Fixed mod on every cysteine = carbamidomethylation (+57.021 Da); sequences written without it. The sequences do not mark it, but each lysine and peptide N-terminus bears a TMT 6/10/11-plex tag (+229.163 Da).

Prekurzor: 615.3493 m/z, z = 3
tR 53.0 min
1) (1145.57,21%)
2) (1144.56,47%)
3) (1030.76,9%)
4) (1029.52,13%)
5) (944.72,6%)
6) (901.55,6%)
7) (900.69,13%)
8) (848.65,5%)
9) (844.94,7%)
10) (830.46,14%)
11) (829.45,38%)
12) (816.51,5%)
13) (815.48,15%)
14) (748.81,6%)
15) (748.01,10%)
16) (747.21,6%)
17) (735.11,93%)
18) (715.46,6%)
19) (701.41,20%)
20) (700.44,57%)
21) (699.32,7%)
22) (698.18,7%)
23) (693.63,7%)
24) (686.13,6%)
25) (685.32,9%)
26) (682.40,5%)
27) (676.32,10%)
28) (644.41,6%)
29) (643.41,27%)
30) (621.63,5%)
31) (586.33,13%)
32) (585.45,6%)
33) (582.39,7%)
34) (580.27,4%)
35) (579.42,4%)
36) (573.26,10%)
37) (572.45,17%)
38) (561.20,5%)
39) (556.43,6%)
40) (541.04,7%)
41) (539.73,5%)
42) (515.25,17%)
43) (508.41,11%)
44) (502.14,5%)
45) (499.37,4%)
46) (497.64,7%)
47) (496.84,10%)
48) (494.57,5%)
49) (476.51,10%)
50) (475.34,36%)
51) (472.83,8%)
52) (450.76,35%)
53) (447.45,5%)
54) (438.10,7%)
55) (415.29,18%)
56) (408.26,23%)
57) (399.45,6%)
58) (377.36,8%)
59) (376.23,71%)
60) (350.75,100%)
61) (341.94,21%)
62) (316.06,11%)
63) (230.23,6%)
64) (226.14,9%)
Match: TLQAWAEDPQVK - firm
PTMs: only the fixed ones; Molecular formula: C78[13C]8H136N18[15N]2O24; Monoisotopic mass: 1843.0245 Da; Mass error: +0.8 ppm; Bonds covered: 8 of 11; Source protein: Nucleoside-diphosphate kinase (PCAL00307_LOCUS11872, A0A6S8V2N3); Taxon: Pelagomonas calceolata; Precursor neutral mass: 1843.026 Da
What each peak is:
- 350.75: y_4^2
- 376.23: y_1
- 377.36: y_1+i
- 408.26: y_5^2
- 415.29: b_5^2
- 450.76: b_6^2
- 472.83: y_6^2
- 475.34: y_2
- 476.51: y_2+i
- 499.37: y_7-18^2
- 508.41: y_7^2
- 515.25: b_7^2
- 572.45: b_3
- 585.45: y_3-18
- 586.33: y_3-17
- 643.41: b_4
- 644.41: b_4+i
- 676.32: b_10-18^2
- 682.40: y_4-18
- 685.32: b_10^2
- 700.44: y_4
- 701.41: y_4+i
- 735.11: b_11^2
- 815.48: y_5
- 816.51: y_5+i
- 829.45: b_5
- 830.46: b_5+i
- 1029.52: b_7
- 1144.56: b_8
- 1145.57: b_8+i

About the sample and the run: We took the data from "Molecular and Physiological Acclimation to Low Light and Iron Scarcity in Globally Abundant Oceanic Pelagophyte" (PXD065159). Sample species: Pelagomonas calceolata. The study examines how the marine pelagophyte Pelagomonas calceolata acclimates to combined iron and light limitation. Cultures grown at high or low light and iron replete, deplete, or iron-resupplied were sampled at day and night for TMT-labelled proteomics, pooled into five TMT 10-plex sets with internal reference channels and fractionated by high-pH chromatography. Conditions of this sample: strain: CCMP1756; material: cells; medium: Aquil synthetic seawater; mixed conditions: iron replete, deplete and resupply at high and low light, day and night, plus pooled reference; fraction: 9. For digestion, trypsin was used. Spectra were acquired by CID fragmentation; the instrument was LTQ Orbitrap Velos. Fragment tolerance: 0.5 m/z.